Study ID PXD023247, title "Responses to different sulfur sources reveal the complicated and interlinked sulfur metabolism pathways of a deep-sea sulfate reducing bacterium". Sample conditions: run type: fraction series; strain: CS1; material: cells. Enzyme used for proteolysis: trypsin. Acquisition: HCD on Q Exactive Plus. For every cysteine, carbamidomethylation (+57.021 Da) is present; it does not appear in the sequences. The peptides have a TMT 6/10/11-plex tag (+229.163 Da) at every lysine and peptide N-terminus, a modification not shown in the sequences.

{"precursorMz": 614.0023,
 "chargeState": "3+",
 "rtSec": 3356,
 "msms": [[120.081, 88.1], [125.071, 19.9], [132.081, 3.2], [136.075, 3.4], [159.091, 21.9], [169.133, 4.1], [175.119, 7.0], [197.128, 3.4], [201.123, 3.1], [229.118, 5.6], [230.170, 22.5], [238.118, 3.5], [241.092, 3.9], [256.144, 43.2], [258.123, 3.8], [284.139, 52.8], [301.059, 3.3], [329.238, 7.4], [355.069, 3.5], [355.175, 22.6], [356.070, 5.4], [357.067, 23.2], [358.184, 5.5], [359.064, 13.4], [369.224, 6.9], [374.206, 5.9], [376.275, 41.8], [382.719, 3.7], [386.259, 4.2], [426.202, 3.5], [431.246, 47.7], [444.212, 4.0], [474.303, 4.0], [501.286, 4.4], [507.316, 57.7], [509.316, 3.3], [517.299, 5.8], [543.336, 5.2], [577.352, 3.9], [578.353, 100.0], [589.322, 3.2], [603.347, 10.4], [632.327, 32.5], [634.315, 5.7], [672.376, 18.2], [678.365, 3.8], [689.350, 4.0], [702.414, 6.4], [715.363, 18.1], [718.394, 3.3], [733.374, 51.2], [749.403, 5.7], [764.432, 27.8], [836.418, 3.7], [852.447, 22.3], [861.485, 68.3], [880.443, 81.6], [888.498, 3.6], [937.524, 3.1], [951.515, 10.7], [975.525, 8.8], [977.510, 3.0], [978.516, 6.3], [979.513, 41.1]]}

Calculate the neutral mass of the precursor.
1838.985 Da, obtained as 3 × (m/z − 1.00728).

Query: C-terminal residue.
K (lysine).

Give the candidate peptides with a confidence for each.
VGMDTFVPWAMK, probability 0.99

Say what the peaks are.
120.08 imm(F), 159.09 imm(W), 169.13 int. VP-CO, 197.13 int. VP, 230.17 whole tag, 256.14 int. PW-CO, 258.12 int. WA, 284.14 int. PW, 329.24 b1, 355.18 int. PWA, 374.21 y4-NH3²⁺, 376.28 y1, 382.72 y4²⁺, 386.26 b2, 431.25 y5²⁺, 507.32 y2, 517.30 b3, 578.35 y3, 632.33 b4, 715.36 b5-H2O, 733.37 b5, 764.43 y4, 852.45 a6, 861.49 y5, 880.44 b6, 951.52 a7, 979.51 b7
Probably co-isolated: VYDAALDLLSDSVAR, 3+, precursor 613.00. Ions: 175.12 y1, 634.32 y6, 678.37 b4, 749.40 b5, 977.51 b7